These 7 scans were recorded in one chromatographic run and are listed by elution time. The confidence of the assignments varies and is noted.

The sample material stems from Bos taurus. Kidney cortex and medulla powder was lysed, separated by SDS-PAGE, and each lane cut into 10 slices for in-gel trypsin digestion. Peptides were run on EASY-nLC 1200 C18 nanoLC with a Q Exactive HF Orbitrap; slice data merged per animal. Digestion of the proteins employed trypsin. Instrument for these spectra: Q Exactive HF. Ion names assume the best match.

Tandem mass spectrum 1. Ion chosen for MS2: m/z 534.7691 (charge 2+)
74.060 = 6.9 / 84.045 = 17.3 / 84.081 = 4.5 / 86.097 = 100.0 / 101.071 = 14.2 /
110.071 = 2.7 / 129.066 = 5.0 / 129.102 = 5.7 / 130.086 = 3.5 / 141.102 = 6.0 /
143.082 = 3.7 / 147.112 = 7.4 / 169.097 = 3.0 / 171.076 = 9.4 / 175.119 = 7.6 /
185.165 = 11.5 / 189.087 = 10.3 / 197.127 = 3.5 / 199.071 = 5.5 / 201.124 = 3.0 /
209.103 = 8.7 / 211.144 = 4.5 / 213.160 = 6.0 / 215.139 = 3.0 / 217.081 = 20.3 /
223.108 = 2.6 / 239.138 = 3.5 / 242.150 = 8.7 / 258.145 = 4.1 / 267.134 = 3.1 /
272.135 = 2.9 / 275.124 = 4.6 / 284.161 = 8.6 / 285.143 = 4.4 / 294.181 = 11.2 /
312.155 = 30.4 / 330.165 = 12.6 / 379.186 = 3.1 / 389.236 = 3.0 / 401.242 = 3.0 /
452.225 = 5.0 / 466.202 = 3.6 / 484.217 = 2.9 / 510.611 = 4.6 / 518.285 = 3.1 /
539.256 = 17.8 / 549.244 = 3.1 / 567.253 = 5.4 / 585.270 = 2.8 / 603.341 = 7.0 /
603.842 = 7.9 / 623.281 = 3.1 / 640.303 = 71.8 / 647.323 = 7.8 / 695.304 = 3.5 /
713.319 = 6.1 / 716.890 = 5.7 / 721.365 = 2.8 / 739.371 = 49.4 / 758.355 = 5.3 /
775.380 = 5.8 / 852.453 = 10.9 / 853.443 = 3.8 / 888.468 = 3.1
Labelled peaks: no ion series assigned
Top hit: none found
Seems to contain ions of: AHTSSTQLQEELEK (3+), giving y1+ 147.112, b2+ 209.103, y3+ 389.236, b5+ 484.217, y4+ 518.285, y5+ 647.323, b7+ 713.319, y6+ 775.380, y7+ 888.468

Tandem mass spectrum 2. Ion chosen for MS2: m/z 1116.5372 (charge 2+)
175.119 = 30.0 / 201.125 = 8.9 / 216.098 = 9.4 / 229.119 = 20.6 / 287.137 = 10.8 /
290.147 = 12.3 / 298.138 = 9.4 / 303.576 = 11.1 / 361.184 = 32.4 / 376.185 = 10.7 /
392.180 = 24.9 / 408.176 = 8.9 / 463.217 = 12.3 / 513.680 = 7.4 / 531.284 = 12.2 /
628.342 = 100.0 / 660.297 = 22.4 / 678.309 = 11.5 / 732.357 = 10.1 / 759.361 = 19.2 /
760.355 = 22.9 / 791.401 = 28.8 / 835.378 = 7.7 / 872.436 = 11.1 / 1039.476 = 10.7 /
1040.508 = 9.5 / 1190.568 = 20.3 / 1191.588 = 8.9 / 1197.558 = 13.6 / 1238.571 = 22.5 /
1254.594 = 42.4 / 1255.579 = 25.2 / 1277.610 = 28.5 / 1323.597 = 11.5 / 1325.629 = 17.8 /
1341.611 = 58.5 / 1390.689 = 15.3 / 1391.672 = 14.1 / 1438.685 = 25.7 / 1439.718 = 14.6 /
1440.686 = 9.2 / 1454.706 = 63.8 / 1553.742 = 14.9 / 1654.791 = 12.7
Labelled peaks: no ion series assigned
Top hit: unidentified
Seems to contain ions of: DLYANTVLSGGTTM[Oxidation]YPGIADR (2+), giving y1+ 175.119, b2+ 229.119, y2+ 290.147, y3+ 361.184, b3+ 392.180, b4+ 463.217, y6+ 628.342, b6+ 678.309, y7+ 791.401, y11+ 1197.558, y13+ 1341.611

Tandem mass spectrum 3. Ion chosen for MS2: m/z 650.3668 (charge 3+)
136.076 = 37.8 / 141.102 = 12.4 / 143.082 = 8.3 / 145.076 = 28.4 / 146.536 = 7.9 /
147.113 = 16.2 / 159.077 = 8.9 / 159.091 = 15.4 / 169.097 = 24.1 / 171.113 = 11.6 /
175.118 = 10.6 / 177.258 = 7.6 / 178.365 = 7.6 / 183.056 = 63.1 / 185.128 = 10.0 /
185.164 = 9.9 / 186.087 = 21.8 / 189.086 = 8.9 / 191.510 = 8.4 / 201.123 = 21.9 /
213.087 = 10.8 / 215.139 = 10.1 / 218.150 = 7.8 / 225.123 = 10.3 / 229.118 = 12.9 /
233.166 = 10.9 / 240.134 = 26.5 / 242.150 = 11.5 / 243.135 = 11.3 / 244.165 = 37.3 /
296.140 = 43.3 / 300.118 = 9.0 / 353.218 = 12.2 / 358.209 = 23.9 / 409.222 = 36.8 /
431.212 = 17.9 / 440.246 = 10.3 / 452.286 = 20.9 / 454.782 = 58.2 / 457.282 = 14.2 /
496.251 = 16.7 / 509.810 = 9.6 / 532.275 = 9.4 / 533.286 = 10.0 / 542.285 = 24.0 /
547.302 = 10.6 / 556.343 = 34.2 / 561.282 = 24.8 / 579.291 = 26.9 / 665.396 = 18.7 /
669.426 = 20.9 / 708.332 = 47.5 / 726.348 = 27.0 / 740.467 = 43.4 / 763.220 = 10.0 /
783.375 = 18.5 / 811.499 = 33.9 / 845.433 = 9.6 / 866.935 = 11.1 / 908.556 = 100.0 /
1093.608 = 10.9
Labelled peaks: no ion series assigned
Top hit: no peptide assigned

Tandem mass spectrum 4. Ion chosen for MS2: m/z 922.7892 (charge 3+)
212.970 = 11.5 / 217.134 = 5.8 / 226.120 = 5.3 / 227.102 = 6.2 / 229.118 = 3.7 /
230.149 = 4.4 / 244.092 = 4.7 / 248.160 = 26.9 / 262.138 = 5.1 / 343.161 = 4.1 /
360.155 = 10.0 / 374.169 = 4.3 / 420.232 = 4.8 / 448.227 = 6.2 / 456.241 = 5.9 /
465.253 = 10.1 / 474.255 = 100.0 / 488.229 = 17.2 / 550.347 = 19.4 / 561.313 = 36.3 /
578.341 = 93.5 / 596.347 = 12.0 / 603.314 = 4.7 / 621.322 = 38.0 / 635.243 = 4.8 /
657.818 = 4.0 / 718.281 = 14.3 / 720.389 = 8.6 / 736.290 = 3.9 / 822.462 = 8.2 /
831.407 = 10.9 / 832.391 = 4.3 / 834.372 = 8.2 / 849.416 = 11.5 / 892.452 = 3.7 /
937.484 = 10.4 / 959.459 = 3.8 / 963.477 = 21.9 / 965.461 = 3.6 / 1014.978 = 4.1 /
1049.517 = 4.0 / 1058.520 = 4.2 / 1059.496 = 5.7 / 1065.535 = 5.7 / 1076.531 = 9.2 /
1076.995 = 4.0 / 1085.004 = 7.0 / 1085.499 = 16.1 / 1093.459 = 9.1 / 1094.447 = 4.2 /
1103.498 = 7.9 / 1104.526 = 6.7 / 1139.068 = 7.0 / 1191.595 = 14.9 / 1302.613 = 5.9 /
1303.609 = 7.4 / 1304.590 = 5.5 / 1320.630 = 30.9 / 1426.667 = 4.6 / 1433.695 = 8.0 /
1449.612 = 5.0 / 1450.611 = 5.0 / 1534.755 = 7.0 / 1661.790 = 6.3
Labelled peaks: no ion series assigned
Top hit: unknown

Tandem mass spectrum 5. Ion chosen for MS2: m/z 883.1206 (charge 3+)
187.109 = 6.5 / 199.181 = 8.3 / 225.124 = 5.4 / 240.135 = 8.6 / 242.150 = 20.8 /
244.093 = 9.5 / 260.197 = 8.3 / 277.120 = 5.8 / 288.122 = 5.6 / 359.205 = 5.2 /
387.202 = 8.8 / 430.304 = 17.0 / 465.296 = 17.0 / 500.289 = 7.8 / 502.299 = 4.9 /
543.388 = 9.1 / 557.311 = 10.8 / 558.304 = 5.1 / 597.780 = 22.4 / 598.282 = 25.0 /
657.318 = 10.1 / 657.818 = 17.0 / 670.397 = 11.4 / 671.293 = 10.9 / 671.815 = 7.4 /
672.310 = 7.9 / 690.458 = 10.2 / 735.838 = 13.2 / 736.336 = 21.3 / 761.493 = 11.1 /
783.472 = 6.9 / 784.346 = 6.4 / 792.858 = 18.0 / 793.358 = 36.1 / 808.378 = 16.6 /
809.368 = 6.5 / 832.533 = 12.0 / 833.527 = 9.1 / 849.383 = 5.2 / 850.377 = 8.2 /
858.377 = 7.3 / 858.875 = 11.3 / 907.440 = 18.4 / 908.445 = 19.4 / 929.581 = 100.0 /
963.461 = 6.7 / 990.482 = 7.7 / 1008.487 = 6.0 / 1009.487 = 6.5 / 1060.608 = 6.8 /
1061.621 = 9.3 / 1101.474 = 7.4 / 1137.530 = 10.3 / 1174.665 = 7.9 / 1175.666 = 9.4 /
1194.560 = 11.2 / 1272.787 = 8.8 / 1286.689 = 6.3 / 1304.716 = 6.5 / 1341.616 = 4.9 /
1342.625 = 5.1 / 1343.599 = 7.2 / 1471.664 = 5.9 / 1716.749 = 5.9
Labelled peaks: no ion series assigned
Top hit: no confident match

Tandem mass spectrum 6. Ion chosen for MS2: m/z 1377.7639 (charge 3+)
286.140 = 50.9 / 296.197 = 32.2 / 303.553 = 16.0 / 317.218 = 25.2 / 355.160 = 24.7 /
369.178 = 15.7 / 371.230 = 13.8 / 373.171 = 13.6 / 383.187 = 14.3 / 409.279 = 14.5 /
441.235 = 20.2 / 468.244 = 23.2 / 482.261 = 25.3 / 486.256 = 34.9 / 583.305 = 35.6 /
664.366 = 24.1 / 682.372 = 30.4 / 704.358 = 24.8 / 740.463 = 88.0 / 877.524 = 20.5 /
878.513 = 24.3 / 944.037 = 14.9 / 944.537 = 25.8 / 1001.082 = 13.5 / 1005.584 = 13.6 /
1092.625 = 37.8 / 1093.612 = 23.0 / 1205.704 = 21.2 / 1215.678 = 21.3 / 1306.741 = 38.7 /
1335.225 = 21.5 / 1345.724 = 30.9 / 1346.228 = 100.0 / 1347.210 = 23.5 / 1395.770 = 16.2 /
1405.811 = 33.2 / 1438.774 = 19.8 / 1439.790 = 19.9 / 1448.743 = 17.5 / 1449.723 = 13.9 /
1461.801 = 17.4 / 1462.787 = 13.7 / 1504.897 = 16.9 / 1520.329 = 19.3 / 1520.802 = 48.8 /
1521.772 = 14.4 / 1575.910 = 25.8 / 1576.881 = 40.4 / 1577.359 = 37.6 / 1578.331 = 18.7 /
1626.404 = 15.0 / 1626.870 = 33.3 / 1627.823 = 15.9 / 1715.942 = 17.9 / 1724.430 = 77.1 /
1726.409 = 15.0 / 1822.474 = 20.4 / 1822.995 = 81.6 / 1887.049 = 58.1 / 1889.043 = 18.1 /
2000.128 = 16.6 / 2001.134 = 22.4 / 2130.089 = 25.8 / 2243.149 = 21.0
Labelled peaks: no ion series assigned
Top hit: not identified

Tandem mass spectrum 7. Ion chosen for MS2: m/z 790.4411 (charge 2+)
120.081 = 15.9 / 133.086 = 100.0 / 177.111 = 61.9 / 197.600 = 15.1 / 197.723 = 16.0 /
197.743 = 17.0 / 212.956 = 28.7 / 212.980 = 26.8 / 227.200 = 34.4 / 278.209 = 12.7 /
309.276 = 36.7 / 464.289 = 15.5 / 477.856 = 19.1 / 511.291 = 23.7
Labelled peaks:
y4+	464.289
imm(F)	120.081
Top hit: VHLPSLWPWFLGK
Confidence in the match: 45%
Alternative assignments: anything else 55%